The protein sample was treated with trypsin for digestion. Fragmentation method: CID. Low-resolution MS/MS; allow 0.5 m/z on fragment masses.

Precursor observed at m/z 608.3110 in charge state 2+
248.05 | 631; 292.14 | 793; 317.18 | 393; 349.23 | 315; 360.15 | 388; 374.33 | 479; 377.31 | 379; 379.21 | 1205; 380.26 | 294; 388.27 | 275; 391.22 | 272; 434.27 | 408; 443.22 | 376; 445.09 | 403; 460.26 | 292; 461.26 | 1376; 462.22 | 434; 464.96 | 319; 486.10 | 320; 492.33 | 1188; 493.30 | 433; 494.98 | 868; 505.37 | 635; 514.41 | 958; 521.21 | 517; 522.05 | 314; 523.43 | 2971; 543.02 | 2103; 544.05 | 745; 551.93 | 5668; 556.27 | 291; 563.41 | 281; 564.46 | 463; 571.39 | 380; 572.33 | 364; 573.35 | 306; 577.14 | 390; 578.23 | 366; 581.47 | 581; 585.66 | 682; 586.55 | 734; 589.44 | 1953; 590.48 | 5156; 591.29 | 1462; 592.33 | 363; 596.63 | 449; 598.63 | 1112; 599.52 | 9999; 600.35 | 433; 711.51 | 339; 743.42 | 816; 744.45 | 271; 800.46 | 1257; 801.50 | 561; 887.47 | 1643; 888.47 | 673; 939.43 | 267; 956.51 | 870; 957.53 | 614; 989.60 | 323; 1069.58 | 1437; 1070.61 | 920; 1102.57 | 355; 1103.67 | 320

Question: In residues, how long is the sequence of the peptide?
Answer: It has 12 residues.

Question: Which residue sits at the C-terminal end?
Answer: Residue: lysine (K).

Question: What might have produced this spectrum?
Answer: IGGTSGHTNMIK [99%]

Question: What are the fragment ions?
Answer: 374.33 y3-NH3; 388.27 a5; 391.22 y3; 494.98 y9 2+; 505.37 y4; 514.41 y10-H2O 2+; 523.43 y10 2+; 543.02 y11-H2O 2+; 551.93 y11 2+; 589.44 y5-NH3; 599.52 p-H2O 2+; 711.51 b8; 743.42 y6; 744.45 y6 13C; 800.46 y7; 801.50 y7 13C; 887.47 y8; 888.47 y8 13C; 939.43 b10-NH3; 956.51 b10; 957.53 b10 13C; 1069.58 b11; 1070.61 b11 13C; 1102.57 y11

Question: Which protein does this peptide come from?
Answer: Pyruvate kinase (SAMN02745229_03024, A0A1M6ASV9, Butyrivibrio fibrisolvens), residues 455 to 466.

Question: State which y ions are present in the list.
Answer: y3, y4, y6, y7, y8, y9, y10 and y11.

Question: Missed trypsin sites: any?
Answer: No.